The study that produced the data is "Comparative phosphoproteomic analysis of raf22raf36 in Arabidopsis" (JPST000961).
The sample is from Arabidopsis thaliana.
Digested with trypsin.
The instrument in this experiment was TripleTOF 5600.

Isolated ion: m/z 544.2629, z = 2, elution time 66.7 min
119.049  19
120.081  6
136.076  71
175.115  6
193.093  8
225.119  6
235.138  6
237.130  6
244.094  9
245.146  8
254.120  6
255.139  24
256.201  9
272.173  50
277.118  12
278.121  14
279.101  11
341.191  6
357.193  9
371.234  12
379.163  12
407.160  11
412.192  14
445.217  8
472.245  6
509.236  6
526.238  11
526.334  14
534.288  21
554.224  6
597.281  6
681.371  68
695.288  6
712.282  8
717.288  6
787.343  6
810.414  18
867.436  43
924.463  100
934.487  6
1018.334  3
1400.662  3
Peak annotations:
  272.17 y2 +PR
  371.23 y3 +V
  681.37 y5 +FY
  341.19 y5^2
  810.41 y6 +E
  867.44 y7 +G
  924.46 y8 +G
  407.16 b4
  554.22 b5 +F
  717.29 b6 +Y
  379.16 a4
  244.09 internal GGE
  277.12 internal EF
  120.08 immonium F
  136.08 immonium Y
Top candidate: YGGEFYVPR
Confidence in the match: 0.99
Alternative assignments: nothing close
Modifications: none | Formula: C52H70N12O14 | Calculated monoisotopic mass: 1086.5134 Da | Mass error: -2.0 ppm | Share of listed intensity explained: 63% | Backbone bonds with an ion: 7 of 8 | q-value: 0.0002 | Stretches of unproven order: P8-R9